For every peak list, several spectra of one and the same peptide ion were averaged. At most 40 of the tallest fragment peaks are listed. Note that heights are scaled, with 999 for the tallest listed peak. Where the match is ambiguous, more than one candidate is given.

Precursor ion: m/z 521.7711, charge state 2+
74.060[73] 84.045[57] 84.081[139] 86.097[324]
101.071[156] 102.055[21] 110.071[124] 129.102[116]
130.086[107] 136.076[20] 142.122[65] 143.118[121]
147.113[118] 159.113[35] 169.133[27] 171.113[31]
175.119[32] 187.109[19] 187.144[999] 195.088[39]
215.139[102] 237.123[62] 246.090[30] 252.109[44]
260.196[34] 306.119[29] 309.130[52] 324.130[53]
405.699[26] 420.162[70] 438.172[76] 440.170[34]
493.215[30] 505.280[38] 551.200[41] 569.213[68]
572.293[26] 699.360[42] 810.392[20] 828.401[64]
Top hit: TIEGHNMIK (99%)
Modifications: none; Formula: C44H75N13O14S; Calculated mass: 1041.5277 Da; Explained intensity: 77%; Order not shown by the fragments: T1-I2, G4-H5, N6-M7
Matched peaks:
74.060  a1
84.045  imm. E-18
84.081  imm. K-17
86.097  imm. L/I
102.055  imm. E
110.071  imm. H
129.102  y1-18
130.086  y1-17
147.113  y1
187.144  a2
195.088  int(GH)
215.139  b2
246.090  int(NM)
252.109  int(HN)
260.196  y2
306.119  int(EGH-18)
309.130  int(GHN)
324.130  int(EGH)
405.699  y7-18^2
438.172  int(EGHN)
440.170  int(GHNM)
505.280  y4
699.360  y6
810.392  y7-18
828.401  y7

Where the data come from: Sample origin: Escherichia coli. The method of fragmentation was HCD.